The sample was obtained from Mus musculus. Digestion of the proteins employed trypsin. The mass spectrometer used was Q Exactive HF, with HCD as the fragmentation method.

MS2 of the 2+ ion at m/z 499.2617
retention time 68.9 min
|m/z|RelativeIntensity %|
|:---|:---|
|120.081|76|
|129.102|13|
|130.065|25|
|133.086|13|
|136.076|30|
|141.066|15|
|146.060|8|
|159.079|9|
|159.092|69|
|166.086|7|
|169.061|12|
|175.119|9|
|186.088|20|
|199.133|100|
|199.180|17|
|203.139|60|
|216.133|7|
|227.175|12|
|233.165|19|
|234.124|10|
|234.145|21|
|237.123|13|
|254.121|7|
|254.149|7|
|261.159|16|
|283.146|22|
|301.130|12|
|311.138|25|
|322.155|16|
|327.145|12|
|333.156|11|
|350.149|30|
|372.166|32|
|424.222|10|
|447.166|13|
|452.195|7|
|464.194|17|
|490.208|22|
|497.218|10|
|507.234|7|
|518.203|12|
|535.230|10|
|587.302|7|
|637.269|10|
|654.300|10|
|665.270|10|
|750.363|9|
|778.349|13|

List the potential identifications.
{"ANWYFLLA": 0.95}

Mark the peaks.
ion	m/z
imm F	120.081
imm Y	136.076
imm W	159.092
b2-NH3	169.061
b2	186.088
y2	203.139
b3	372.166
int(YFL)	424.222
int(NWY)	464.194
int(WYF)	497.218
a4	507.234
b4-NH3	518.203
b4	535.230
b5-NH3	665.270
b6-NH3	778.349